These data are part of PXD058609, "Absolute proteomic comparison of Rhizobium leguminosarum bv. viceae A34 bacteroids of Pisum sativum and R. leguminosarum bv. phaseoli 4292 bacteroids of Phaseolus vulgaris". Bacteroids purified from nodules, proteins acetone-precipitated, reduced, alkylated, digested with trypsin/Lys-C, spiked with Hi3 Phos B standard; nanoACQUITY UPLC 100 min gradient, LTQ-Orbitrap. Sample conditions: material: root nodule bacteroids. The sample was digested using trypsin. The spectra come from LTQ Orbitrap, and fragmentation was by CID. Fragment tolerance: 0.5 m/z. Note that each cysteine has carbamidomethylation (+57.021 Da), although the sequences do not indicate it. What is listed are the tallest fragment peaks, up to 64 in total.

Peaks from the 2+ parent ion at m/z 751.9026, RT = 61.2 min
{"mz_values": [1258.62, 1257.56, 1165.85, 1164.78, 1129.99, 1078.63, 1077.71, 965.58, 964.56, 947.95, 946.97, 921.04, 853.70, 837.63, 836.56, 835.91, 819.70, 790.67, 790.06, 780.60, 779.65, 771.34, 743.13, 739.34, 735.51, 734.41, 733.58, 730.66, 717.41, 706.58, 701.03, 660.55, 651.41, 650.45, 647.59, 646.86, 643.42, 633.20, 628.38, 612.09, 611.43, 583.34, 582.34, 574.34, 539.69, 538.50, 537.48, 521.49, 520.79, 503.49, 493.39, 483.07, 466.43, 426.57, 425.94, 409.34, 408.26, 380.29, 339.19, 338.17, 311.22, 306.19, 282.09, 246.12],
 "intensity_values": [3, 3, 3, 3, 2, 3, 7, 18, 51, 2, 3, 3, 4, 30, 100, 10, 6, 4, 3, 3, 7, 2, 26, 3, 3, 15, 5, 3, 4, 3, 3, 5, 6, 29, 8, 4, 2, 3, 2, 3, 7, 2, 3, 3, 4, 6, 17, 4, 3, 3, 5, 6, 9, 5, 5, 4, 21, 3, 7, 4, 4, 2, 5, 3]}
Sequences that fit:
1. [Gln->pyro-Glu]-QVAGSIKGELAQYR (high, 99%)
Elemental formula: C66H107N19O21 | Matched intensity: 68% | Backbone bonds with an ion: 9 of 13 | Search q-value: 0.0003 | Organism: Rhizobium leguminosarum | Residues whose order the peaks leave open: Q1-G4, Y13-R14
Assignments: 311.22 a4, 338.17 y2, 339.19 b4, 408.26 b5-H2O, 466.43 y3, 521.49 b6-H2O, 537.48 y4, 538.50 y4 isotope, 650.45 y5, 651.41 y5 isotope, 706.58 b8-H2O, 743.13 prec-H2O^2+, 779.65 y6, 780.60 y6 isotope, 836.56 y7, 837.63 y7 isotope, 853.70 b9, 964.56 y8, 965.58 y8 isotope, 1077.71 y9, 1078.63 y9 isotope, 1164.78 y10